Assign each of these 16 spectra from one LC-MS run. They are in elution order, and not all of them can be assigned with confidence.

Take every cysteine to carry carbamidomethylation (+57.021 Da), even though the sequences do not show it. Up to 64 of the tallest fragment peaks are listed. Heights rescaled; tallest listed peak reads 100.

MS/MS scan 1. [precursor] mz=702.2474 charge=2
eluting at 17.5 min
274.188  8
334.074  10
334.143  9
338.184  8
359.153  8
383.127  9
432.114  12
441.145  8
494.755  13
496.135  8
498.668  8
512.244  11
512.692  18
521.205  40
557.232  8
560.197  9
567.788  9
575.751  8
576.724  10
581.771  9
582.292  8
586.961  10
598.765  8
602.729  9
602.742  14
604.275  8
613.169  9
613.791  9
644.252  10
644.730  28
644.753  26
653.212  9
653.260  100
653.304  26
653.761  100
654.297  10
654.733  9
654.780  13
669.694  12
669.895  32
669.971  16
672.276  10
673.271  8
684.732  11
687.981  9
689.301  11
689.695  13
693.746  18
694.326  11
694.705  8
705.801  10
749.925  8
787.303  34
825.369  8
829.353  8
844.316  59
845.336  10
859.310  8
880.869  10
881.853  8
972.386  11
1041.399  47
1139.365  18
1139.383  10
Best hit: TYS(ph)QGDCSYSR
Chance of being right: 99%
Modified residues: phosphorylation on S3; Theoretical neutral mass: 1402.4861 Da; Precursor mass error: -4.1 ppm; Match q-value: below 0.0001; Source protein: DnaJ homolog subfamily C member 30, mitochondrial (DNAJC30, Q96LL9); Position in protein: 37-47; Organism: Homo sapiens; Measured neutral mass: 1402.480 Da
Matched peaks: 512.24 y4; 672.28 y5 +C; 787.30 y6 +D; 844.32 y7 +G; 972.39 y8 +Q; 1139.38 y9 +S(ph); 432.11 b3 +TYS(ph); 1041.40 y9-H3PO4; 521.21 y9-H3PO4(2+); 602.74 y10-H3PO4(2+); 334.14 b3-H3PO4; 653.26 prec-H3PO4(2+); 693.75 prec-NH3(2+); 653.76 prec-H3PO4(2+) iso1

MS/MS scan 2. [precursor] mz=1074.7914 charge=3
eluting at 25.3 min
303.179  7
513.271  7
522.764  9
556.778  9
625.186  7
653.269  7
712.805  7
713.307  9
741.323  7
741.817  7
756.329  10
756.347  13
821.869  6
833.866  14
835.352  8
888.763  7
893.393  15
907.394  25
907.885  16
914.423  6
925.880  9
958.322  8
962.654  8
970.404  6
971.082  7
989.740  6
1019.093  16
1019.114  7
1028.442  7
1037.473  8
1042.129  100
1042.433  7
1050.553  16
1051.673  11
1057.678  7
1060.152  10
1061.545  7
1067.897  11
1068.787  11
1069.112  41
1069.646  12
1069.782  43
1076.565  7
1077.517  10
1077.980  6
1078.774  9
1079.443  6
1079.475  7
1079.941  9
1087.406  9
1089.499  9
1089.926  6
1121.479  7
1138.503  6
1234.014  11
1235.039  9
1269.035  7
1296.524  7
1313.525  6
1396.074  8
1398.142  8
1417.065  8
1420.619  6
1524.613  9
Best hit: APSEEELHGDQTDFGQGSQS(ph)PQKQEEQR
Chance of being right: 75%
Close rivals: APSEEELHGDQTDFGQGS(ph)QSPQKQEEQR - 15%
Source protein: Protein phosphatase Slingshot homolog 3 (SSH3, Q8TE77); Position in protein: 68-95; Organism: Homo sapiens; Measured neutral mass: 3221.352 Da
Matched peaks (top candidate): 303.18 y2 +QR; 712.81 y11(2+); 741.32 y12(2+) +G; 833.87 y14(2+) +GQ; 907.39 y15(2+) +F; 1079.48 y18(2+) +QTD; 1234.01 y21(2+) +HGD; 756.35 b7; 893.39 b8 +H; 1396.07 b25(2+); 1524.61 b27(2+) +EQ; 1042.13 prec-H3PO4(3+); 1068.79 prec-H2O(3+); 1069.11 prec-NH3(3+); 713.31 y11(2+) iso1

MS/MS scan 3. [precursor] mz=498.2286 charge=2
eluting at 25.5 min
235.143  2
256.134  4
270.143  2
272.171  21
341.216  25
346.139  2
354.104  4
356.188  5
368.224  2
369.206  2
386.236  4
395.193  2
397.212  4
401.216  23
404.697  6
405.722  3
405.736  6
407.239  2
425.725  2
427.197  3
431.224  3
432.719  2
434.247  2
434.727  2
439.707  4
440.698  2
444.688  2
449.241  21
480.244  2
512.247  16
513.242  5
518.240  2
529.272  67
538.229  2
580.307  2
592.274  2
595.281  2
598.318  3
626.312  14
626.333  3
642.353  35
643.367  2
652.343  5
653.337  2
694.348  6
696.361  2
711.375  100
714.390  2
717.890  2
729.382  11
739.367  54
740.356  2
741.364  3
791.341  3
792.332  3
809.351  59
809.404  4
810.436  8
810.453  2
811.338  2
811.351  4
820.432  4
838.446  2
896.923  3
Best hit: SVS(ph)LQEPR
Chance of being right: 99%
Modified residues: phosphorylation on S3; Theoretical neutral mass: 994.4485 Da; Precursor mass error: -5.8 ppm; Source protein: Inactive rhomboid protein 2 (RHBDF2, Q6PJF5); Position in protein: 88-95; Organism: Homo sapiens; Measured neutral mass: 994.443 Da
Matched peaks: 272.17 y2 +PR; 401.22 y3 +E; 529.27 y4 +Q; 642.35 y5 +L; 809.35 y6 +S(ph); 354.10 b3 +SVS(ph); 512.25 y4-NH3; 711.38 y6-H3PO4; 791.34 y6-H2O; 792.33 y6-NH3; 356.19 y6-H3PO4(2+); 405.72 y7-H3PO4(2+); 626.31 b6-H3PO4; 449.24 prec-H3PO4(2+)

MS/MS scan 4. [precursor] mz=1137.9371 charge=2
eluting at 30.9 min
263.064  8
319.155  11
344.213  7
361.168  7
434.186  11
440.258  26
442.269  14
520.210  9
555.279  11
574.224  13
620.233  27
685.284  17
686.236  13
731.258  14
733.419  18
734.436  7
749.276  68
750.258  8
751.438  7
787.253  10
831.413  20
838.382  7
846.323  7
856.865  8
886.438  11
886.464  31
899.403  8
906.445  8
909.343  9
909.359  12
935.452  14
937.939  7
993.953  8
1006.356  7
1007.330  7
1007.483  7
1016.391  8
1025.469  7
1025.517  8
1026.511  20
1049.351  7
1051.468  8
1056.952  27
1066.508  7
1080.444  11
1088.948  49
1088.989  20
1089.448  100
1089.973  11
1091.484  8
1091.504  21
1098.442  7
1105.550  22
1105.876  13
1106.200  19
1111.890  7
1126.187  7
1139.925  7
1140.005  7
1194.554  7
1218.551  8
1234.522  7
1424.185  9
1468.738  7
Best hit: KNDM(ox)DEPPPLDYGS(ph)GEDDGK
Chance of being right: 90%
Modified residues: oxidation on M4 and phosphorylation on S14; Theoretical neutral mass: 2273.8672 Da; Precursor mass error: -3.3 ppm; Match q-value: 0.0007; Source protein: Chromodomain-helicase-DNA-binding protein 3 (CHD3, Q12873); Position in protein: 584-603; Organism: Homo sapiens; Measured neutral mass: 2273.860 Da
Matched peaks: 434.19 y4; 787.25 y7 +S(ph)GE; 1007.33 y9 +YG; 620.23 b5; 749.28 b6 +E; 846.32 b7 +P; 909.36 y9-H3PO4; 1234.52 y12-H3PO4; 731.26 b6-H2O; 1088.95 prec-H3PO4(2+); 1089.45 prec-H3PO4(2+) iso1

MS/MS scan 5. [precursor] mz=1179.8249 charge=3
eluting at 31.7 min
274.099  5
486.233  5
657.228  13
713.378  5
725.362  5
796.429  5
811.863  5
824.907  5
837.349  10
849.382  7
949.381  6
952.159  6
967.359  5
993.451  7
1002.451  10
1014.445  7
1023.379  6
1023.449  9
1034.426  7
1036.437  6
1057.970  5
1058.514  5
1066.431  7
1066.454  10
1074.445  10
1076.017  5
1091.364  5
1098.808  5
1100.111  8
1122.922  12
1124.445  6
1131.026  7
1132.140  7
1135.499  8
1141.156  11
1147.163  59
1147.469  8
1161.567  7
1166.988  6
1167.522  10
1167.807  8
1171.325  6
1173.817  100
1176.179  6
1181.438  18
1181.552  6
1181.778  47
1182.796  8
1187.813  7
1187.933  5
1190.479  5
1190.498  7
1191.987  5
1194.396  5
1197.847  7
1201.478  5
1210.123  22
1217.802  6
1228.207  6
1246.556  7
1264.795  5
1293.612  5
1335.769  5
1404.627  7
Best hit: EPQTTVVHNATDGIKGS(ph)TES(ph)CNTTTEDEDLK
Chance of being right: 15%
Close rivals: EPQTTVVHNATDGIKGS(ph)T(ph)ESCNTTTEDEDLK - 5%; EPQTTVVHNATDGIKGS(ph)TESCNTT(ph)TEDEDLK - 5%; EPQTTVVHNATDGIKGS(ph)TESCNT(ph)TTEDEDLK - 5%
Measured neutral mass: 3536.453 Da
Matched peaks (top candidate): 849.38 y7; 1122.92 y19(2+); 1293.61 b12; 824.91 b16(2+); 1023.45 b19(2+) +S(ph)TE; 1034.43 y9-NH3; 1014.45 b19-H2O(2+); 1057.97 b20-H3PO4(2+); 1147.16 prec-H3PO4(3+); 1173.82 prec-H2O(3+); 274.10 internal TDG

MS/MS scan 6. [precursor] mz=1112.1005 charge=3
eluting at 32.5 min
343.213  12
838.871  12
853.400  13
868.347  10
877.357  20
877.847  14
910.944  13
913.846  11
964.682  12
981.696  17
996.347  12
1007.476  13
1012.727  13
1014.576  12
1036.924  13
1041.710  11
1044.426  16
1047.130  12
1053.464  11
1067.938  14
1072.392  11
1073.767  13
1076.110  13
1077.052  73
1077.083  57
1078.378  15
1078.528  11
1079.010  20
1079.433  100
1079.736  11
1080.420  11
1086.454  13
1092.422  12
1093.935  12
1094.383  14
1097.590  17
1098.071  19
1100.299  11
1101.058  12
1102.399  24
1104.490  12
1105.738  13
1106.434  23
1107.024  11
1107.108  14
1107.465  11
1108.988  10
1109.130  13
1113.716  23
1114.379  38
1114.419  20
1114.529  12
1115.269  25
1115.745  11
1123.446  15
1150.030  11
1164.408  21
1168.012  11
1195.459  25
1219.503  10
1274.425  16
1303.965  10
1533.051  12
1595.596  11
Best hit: RLPALS(ph)HS(ph)EGEEDEDEEEDEGKGWSSEK
Chance of being right: 60%
Measured neutral mass: 3333.280 Da
Matched peaks: 1007.48 y9; 877.36 y15(2+); 1092.42 y19(2+); 1533.05 y26(2+); 1164.41 b19(2+); 1104.49 y10-H2O; 868.35 y15-H2O(2+); 1079.43 prec-H3PO4(3+); 1106.43 prec-NH3(3+)

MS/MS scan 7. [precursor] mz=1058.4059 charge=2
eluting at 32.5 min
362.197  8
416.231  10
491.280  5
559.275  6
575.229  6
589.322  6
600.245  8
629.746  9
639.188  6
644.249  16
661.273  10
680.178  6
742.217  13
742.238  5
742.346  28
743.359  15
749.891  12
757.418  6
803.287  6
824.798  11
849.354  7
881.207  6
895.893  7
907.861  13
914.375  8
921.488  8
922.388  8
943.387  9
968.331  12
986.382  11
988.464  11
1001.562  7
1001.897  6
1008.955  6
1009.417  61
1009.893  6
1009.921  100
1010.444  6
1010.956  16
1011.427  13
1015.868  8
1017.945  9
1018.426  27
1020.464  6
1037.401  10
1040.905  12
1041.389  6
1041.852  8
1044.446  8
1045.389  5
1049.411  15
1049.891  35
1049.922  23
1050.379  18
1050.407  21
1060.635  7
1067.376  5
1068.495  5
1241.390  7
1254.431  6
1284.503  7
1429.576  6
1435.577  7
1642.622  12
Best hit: CEERS(ph)PSFGEDYYGPSR
Chance of being right: 85%
Modified residues: phosphorylation on S5; Theoretical neutral mass: 2114.8041 Da; Precursor mass error: -3.2 ppm; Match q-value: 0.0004; Source protein: Dual specificity protein kinase CLK3 (CLK3, P49761); Position in protein: 72-88; Organism: Homo sapiens; Measured neutral mass: 2114.797 Da
Matched peaks: 416.23 y4; 742.35 y6 +YY; 849.35 y14(2+); 575.23 b4; 742.22 b5 +S(ph); 644.25 b5-H3PO4; 1009.42 prec-H3PO4(2+); 1049.41 prec-H2O(2+); 1049.89 prec-NH3(2+); 1009.92 prec-H3PO4(2+) iso1

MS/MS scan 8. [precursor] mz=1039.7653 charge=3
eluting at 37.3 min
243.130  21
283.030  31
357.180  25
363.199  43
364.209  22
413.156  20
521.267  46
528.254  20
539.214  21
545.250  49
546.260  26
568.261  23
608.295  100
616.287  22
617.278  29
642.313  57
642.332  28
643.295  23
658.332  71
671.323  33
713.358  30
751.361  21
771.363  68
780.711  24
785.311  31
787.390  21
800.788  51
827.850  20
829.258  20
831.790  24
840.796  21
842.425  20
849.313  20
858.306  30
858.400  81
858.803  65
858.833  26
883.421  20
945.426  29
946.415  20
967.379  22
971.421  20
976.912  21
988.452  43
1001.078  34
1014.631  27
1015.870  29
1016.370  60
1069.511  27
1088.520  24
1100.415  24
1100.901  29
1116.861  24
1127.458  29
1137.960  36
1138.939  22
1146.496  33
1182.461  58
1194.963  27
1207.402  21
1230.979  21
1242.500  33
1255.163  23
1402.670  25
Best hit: LENTSLAGDSVSEVDGNDS(ph)DSSSYSSASTR
Chance of being right: 65%
Close rivals: LENTSLAGDSVSEVDGNDSDS(ph)SSYSSASTR - 30%
Source protein: Golgin subfamily A member 3 (GOLGA3, Q08378); Position in protein: 297-326; Organism: Homo sapiens; Measured neutral mass: 3116.274 Da
Matched peaks (top candidate): 363.20 y3 +STR; 521.27 y5 +SA; 608.30 y6 +S; 771.36 y7 +Y; 858.40 y8 +S; 945.43 y9 +S; 800.79 y15(2+); 858.31 y16(2+) +D; 1015.87 y19(2+) +SEV; 1194.96 y23(2+); 243.13 b2 +LE; 357.18 b3 +N; 545.25 b5 +TS; 658.33 b6 +L; 988.45 b10; 1402.67 b14; 849.31 y16-H2O(2+); 1100.42 y21-NH3(2+); 883.42 b9-H2O; 971.42 b10-NH3; 1069.51 b11-H2O; 283.03 internal DS(ph); 1016.37 y19(2+) iso1

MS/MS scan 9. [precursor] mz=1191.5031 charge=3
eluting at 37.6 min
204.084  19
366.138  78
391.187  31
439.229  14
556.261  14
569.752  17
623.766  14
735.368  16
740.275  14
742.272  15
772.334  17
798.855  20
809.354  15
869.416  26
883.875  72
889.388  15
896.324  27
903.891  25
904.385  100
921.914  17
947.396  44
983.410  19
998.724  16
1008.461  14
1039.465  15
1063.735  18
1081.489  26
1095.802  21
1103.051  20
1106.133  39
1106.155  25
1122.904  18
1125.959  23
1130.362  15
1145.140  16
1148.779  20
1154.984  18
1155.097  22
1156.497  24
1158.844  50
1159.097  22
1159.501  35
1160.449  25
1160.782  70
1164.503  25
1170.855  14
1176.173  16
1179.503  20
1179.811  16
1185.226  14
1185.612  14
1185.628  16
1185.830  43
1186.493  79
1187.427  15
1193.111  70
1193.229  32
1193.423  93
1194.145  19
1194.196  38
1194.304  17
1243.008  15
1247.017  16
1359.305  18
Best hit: NGSPSLGRDS(ph)PDTMLASPQEEGEGPSSTTESSER
Chance of being right: 30%
Close rivals: NGS(ph)PSLGRDSPDTMLASPQEEGEGPSSTTESSER - 15%; NGSPS(ph)LGRDSPDTMLASPQEEGEGPSSTTESSER - 10%
Measured neutral mass: 3571.487 Da
Matched peaks (top candidate): 391.19 y3 +SER; 809.35 y7; 983.41 y9 +SS; 903.89 y17(2+); 947.40 y18(2+) +S; 1039.47 y20(2+) +LA; 883.88 b17(2+); 1247.02 b24(2+); 1158.84 prec-H3PO4(3+); 1185.83 prec-NH3(3+)

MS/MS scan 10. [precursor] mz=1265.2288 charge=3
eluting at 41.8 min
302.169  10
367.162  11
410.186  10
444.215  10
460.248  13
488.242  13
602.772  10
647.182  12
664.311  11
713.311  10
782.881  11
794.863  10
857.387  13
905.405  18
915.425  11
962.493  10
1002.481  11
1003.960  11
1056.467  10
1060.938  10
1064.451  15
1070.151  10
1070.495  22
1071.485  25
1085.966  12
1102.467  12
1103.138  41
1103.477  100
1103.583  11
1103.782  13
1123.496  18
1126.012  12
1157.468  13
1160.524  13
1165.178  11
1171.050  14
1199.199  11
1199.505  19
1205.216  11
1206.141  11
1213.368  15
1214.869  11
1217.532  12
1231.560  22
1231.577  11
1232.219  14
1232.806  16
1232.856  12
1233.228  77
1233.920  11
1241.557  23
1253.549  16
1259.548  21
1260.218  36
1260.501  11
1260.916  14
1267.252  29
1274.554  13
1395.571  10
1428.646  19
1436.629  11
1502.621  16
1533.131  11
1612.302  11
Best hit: SLTWPPSGS(ph)PSHAGTTPPENGLSEHPCETEQINAK
Chance of being right: 20%
Close rivals: SLTWPPSGSPSHAGTTPPENGLS(ph)EHPCETEQINAK - 10%; SLTWPPSGSPSHAGTTPPENGLSEHPCET(ph)EQINAK - 10%; SLTWPPSGSPSHAGTT(ph)PPENGLSEHPCETEQINAK - 5%
Measured neutral mass: 3792.665 Da
Matched peaks (top candidate): 1126.01 y20(2+); 302.17 b3 +SLT; 488.24 b4 +W; 915.43 y8-NH3; 905.41 y16-NH3(2+); 1231.56 y23-H2O(2+); 1060.94 b21-H2O(2+); 1259.55 prec-NH3(3+)

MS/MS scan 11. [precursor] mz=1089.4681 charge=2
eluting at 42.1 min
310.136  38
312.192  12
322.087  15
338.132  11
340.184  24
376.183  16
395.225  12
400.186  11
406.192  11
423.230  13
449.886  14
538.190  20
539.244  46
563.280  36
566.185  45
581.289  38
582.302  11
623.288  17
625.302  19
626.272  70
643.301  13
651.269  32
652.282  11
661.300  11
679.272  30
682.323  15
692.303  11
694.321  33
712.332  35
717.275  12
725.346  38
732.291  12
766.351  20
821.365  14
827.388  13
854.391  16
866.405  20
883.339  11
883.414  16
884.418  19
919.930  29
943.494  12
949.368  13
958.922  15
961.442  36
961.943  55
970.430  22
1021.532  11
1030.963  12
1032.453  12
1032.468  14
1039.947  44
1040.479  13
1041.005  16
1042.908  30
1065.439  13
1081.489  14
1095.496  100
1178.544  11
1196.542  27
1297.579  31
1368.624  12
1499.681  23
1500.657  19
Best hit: AST(ph)PEIMATTPDGTVSYDNK
Chance of being right: 90%
Close rivals: AS(ph)TPEIMATTPDGTVSYDNK - 10%
Modified residues: phosphorylation on T3; Theoretical neutral mass: 2176.9235 Da; Precursor mass error: -0.9 ppm; Source protein: Protein furry homolog (FRY, Q5TBA9); Position in protein: 938-957; Organism: Homo sapiens; Measured neutral mass: 2176.922 Da
Matched peaks (top candidate): 376.18 y3 +DNK; 539.24 y4 +Y; 626.27 y5 +S; 725.35 y6 +V; 883.41 y8 +GT; 1095.50 y10 +PD; 1196.54 y11 +T; 1297.58 y12 +T; 1368.62 y13 +A; 1499.68 y14 +M; 919.93 y17(2+) +PEI; 566.19 b5; 679.27 b6 +I; 1178.54 y11-H2O; 961.44 y18-H3PO4(2+); 581.29 b6-H3PO4; 712.33 b7-H3PO4; 884.42 b9-H3PO4; 1065.44 b10-H2O; 538.19 a5; 1040.48 prec-H3PO4(2+); 340.18 internal PEI; 961.94 y18-H3PO4(2+) iso1

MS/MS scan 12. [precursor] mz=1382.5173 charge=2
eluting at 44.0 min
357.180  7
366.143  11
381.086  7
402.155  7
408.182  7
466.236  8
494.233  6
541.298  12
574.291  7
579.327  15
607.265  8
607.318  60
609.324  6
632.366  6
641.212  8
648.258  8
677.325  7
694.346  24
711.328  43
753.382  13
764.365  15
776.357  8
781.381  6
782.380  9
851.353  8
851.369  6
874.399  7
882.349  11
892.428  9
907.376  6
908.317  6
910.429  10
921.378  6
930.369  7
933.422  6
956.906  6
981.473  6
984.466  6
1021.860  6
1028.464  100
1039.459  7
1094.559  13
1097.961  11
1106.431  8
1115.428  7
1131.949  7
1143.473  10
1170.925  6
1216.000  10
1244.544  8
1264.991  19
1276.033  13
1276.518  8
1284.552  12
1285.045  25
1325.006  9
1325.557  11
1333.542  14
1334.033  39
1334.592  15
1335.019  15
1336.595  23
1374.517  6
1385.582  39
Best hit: NLEHLSSFS(ph)S(ph)DEDDPGYSQDAYK
Chance of being right: 75%
Close rivals: NLEHLSS(ph)FSS(ph)DEDDPGYSQDAYK - 5%; NLEHLSS(ph)FS(ph)SDEDDPGYSQDAYK - 5%
Source protein: Glutamine and serine-rich protein 1 (QSER1, Q2KHR3); Position in protein: 1222-1244; Organism: Homo sapiens; Measured neutral mass: 2763.020 Da
Matched peaks (top candidate): 711.33 y6; 874.40 y7 +Y; 1028.46 y9 +PG; 357.18 b3 +NLE; 494.23 b4 +H; 607.32 b5 +L; 694.35 b6 +S; 781.38 b7 +S; 607.27 y5-NH3; 1276.52 y22-H3PO4(2+); 677.33 b6-NH3; 910.43 b8-H2O; 908.32 b15-H2O(2+); 466.24 a4; 579.33 a5; 753.38 a7; 1333.54 prec-H3PO4(2+); 648.26 internal PGYSQD; 1334.03 prec-H3PO4(2+) iso1

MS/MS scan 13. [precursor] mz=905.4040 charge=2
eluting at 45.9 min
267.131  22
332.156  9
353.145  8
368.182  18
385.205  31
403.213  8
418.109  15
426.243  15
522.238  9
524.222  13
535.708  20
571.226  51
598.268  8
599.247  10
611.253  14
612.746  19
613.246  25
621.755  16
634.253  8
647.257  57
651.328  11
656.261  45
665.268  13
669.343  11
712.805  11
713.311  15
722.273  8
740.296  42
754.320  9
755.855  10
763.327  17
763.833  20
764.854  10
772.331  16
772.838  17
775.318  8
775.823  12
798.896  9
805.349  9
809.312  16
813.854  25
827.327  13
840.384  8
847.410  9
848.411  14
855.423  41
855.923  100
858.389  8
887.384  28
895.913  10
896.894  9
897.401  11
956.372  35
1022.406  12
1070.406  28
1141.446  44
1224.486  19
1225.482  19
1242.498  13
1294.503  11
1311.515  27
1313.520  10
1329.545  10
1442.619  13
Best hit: RS(ph)SLSESENATSLTTF
Chance of being right: 55%
Close rivals: RSS(ph)LSESENATSLTTF - 40%
Source protein: C-X-C chemokine receptor type 5 (CXCR5, P32302); Position in protein: 357-372; Organism: Homo sapiens; Measured neutral mass: 1808.793 Da
Matched peaks (top candidate): 267.13 y2 +TF; 368.18 y3 +T; 669.34 y6 +TSL; 524.22 b4; 611.25 b5 +S; 740.30 b6 +E; 827.33 b7 +S; 956.37 b8 +E; 1070.41 b9 +N; 535.71 b9(2+); 1141.45 b10 +A; 571.23 b10(2+); 1242.50 b11 +T; 621.76 b11(2+); 1329.55 b12 +S; 665.27 b12(2+); 1442.62 b13 +L; 772.33 b14(2+) +T; 651.33 y6-H2O; 426.24 b4-H3PO4; 722.27 b6-H2O; 809.31 b7-H2O; 858.39 b8-H3PO4; 522.24 b10-H3PO4(2+); 1224.49 b11-H2O; 1225.48 b11-NH3; 612.75 b11-H2O(2+); 613.25 b11-NH3(2+); 1311.52 b12-H2O; 656.26 b12-H2O(2+); 712.81 b13-H2O(2+); 763.33 b14-H2O(2+); 763.83 b14-NH3(2+); 813.85 b15-H2O(2+); 896.89 prec-NH3(2+); 713.31 b13-H2O(2+) iso1; 772.84 b14(2+) iso1; 897.40 prec-NH3(2+) iso1

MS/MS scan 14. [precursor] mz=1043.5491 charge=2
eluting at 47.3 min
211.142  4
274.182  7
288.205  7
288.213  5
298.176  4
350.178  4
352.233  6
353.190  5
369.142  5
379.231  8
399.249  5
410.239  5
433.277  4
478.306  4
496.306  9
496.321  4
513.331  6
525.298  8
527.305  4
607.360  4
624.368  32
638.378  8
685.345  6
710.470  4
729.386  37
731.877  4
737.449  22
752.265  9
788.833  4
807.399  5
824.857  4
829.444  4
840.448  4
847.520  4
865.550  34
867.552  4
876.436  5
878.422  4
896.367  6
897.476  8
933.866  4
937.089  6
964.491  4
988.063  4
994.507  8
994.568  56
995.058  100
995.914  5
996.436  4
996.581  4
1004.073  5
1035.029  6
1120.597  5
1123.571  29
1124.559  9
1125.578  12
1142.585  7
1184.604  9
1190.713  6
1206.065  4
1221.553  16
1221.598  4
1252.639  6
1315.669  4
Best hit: VPLSVQLKPEVS(ph)PTQDIR
Chance of being right: 90%
Modified residues: phosphorylation on S12; Theoretical neutral mass: 2085.0871 Da; Precursor mass error: -1.7 ppm; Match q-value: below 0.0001; Source protein: RanBP-type and C3HC4-type zinc finger-containing protein 1 (RBCK1, Q9BYM8); Position in protein: 39-56; Organism: Homo sapiens; Measured neutral mass: 2085.084 Da
Matched peaks: 288.21 y2 +IR; 729.39 y6; 1221.55 y10; 731.88 y12(2+) +LK; 496.31 b5; 624.37 b6 +Q; 737.45 b7 +L; 865.55 b8 +K; 1190.71 b11 +PEV; 897.48 y8-H3PO4; 1123.57 y10-H3PO4; 379.23 b4-H2O; 478.31 b5-H2O; 994.57 prec-H3PO4(2+); 1035.03 prec-NH3(2+); 211.14 internal PL; 298.18 internal PLS

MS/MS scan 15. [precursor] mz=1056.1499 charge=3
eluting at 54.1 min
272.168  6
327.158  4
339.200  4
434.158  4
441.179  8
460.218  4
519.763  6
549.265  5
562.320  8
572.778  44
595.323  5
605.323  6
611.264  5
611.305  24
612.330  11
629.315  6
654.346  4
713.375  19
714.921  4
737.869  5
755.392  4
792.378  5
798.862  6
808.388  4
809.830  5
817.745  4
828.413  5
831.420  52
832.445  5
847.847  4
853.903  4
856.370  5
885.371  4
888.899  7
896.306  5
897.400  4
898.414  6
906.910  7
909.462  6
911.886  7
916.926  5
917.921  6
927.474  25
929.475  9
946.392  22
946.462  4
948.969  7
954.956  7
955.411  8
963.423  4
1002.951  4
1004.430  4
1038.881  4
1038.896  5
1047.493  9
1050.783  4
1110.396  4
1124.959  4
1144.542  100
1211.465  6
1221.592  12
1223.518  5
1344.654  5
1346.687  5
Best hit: ATTPQLTDVS(ph)EDLDQQSLPSEPEETLSR
Chance of being right: 85%
Modified residues: phosphorylation on S10; Theoretical neutral mass: 3165.4238 Da; Precursor mass error: +1.3 ppm; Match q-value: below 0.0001; Source protein: Reticulophagy regulator 2 (RETREG2, Q8NC44); Position in protein: 328-355; Organism: Homo sapiens; Measured neutral mass: 3165.428 Da
Matched peaks: 605.32 y5; 831.42 y7 +PE; 1047.49 y9 +SE; 1144.54 y10 +P; 572.78 y10(2+); 629.32 y11(2+) +L; 1344.65 y12 +S; 612.33 b6; 713.38 b7 +T; 828.41 b8 +D; 927.47 b9 +V; 1223.52 b11 +S(ph)E; 792.38 y14-NH3(2+); 909.46 b9-H2O; 339.20 internal PQL; 654.35 internal PQLTDV

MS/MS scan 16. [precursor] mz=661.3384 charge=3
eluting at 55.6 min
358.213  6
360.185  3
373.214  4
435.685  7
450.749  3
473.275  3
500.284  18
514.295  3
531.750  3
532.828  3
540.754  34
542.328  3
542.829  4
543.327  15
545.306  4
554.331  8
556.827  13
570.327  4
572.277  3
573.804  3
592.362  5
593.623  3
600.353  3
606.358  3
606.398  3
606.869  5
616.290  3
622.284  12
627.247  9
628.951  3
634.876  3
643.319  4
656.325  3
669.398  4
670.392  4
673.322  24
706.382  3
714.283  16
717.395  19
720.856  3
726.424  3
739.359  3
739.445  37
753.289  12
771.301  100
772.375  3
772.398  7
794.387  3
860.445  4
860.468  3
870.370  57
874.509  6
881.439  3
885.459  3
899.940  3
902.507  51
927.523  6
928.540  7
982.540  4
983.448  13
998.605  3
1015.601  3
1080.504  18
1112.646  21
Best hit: GKPIFPVYPLVGSSS(ph)PTR
Chance of being right: 85%
Close rivals: GKPIFPVYPLVGSS(ph)SPTR - 10%
Modified residues: phosphorylation on S15; Theoretical neutral mass: 1981.0074 Da; Precursor mass error: -7.1 ppm; Source protein: Ankyrin repeat domain-containing protein SOWAHB (SOWAHB, A6NEL2); Position in protein: 728-745; Organism: Homo sapiens; Measured neutral mass: 1980.993 Da
Matched peaks (top candidate): 373.21 y3 +PTR; 627.25 y5 +SS(ph); 714.28 y6 +S; 771.30 y7 +G; 870.37 y8 +V; 435.69 y8(2+); 983.45 y9 +L; 1080.50 y10 +P; 540.75 y10(2+); 622.28 y11(2+) +Y; 543.33 b5; 739.45 b7 +PV; 902.51 b8 +Y; 500.28 b9(2+) +P; 1112.65 b10 +L; 556.83 b10(2+); 606.36 b11(2+) +V; 634.88 b12(2+) +G; 673.32 y7-H3PO4; 753.29 y7-H2O; 772.40 y8-H3PO4; 531.75 y10-H2O(2+); 982.54 b9-NH3; 874.51 a8; 358.21 internal PIF; 473.28 internal VYPL; 554.33 internal PIFPV; 570.33 internal PVYPL; 669.40 internal PVYPLV; 717.40 internal PIFPVY

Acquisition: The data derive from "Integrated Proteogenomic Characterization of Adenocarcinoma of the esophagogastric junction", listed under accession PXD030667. The sample derives from Homo sapiens. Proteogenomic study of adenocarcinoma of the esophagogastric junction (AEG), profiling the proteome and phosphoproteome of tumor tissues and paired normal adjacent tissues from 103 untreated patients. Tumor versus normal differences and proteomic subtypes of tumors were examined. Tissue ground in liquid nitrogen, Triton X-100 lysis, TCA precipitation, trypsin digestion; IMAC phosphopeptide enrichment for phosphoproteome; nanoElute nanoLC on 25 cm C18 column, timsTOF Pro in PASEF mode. Protease used: trypsin.